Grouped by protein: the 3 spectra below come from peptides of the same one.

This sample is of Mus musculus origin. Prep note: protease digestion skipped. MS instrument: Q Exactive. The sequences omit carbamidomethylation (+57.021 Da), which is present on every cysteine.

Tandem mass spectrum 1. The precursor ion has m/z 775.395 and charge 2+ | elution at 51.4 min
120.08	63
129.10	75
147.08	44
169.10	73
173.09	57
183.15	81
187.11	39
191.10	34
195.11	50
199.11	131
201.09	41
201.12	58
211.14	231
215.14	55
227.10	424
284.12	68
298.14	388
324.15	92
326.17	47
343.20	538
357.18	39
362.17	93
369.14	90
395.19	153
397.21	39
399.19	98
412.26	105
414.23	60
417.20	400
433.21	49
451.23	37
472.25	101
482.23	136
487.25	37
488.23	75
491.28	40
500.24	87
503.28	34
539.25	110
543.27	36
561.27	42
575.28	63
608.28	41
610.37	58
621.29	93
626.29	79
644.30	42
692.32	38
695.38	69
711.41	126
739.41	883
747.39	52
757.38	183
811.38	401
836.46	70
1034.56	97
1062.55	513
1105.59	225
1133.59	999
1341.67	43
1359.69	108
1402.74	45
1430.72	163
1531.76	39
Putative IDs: {"IRAAPTEPPEAPEAT": "secure"}
Fragment assignments: 169.10 = AP internal; 173.09 = y2-H2O; 191.10 = y2; 195.11 = PP internal; 199.11 = PT internal; 201.09 = EA internal; 227.10 = EP internal; 298.14 = PEA internal; 324.15 = EPP internal; 395.19 = PPEA internal; 399.19 = y4-H2O; 412.26 = b4; 417.20 = y4; 488.23 = y5; 610.37 = b6; 621.29 = PPEAPE internal; 711.41 = a7; 739.41 = b7; 811.38 = y8; 836.46 = b8; 1034.56 = a10; 1062.55 = b10; 1105.59 = a11; 1133.59 = b11; 1341.67 = b13-H2O; 1359.69 = b13; 1430.72 = b14

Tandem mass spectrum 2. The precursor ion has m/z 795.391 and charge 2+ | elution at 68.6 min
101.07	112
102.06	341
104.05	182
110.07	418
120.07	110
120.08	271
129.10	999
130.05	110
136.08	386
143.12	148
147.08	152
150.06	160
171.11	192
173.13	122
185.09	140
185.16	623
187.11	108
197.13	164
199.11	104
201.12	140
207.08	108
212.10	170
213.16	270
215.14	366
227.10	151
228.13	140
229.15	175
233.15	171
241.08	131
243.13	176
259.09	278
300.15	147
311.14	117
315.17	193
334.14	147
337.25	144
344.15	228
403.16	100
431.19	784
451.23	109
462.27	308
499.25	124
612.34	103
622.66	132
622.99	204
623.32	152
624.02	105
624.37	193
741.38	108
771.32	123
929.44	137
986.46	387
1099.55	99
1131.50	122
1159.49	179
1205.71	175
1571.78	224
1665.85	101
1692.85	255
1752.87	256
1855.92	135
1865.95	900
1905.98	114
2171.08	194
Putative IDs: {"VAGALAEEGMGLEEIT": "secure"}
Fragment assignments: 102.06 = y1-H2O; 104.05 = imm(M); 120.07 = y1; 143.12 = a2; 171.11 = b2; 215.14 = y2-H2O; 228.13 = b3; 233.15 = y2; 612.34 = b7; 741.38 = b8; 929.44 = b10; 986.46 = b11; 1099.55 = b12

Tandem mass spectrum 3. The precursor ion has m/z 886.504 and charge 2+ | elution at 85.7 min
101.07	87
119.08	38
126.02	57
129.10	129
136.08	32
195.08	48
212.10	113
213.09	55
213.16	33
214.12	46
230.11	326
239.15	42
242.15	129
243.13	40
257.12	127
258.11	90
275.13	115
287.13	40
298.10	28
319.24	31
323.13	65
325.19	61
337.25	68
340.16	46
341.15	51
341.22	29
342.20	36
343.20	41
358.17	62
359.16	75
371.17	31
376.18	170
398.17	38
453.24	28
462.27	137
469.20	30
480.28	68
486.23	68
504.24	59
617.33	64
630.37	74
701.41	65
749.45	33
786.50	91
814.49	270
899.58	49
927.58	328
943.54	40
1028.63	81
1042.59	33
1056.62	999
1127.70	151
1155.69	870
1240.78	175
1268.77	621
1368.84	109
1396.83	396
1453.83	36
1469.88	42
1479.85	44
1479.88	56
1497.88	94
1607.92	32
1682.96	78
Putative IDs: {"AAAIFRAILEVLQTQGA": "secure"}
Fragment assignments: 101.07 = imm(Q); 212.10 = QT-H2O internal; 213.16 = VL internal; 214.12 = b3; 230.11 = QT internal; 242.15 = LQ internal; 243.13 = LE internal; 257.12 = y3-H2O; 258.11 = y3-NH3; 275.13 = y3; 287.13 = TQG internal; 325.19 = LQT-H2O internal; 341.22 = VLQ internal; 342.20 = LEV internal; 343.20 = LQT internal; 358.17 = y4-H2O; 359.16 = y4-NH3; 376.18 = y4; 486.23 = y5-H2O; 504.24 = y5; 617.33 = y6; 630.37 = b6; 701.41 = b7; 786.50 = a8; 814.49 = b8; 899.58 = a9; 927.58 = b9; 1028.63 = a10; 1056.62 = b10; 1127.70 = a11; 1155.69 = b11; 1240.78 = a12; 1268.77 = b12; 1368.84 = a13; 1396.83 = b13; 1469.88 = a14; 1479.88 = b14-H2O; 1497.88 = b14; 1607.92 = b15-H2O; 1682.96 = b16

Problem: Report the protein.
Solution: Triokinase/FMN cyclase (Tkfc, Q8VC30).

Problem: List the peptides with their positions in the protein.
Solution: VAGALAEEGMGLEEIT (163-178), IRAAPTEPPEAPEAT (350-364), AAAIFRAILEVLQTQGA (562-578).

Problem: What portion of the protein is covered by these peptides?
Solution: Coverage by residue: 48 of 578 (8%).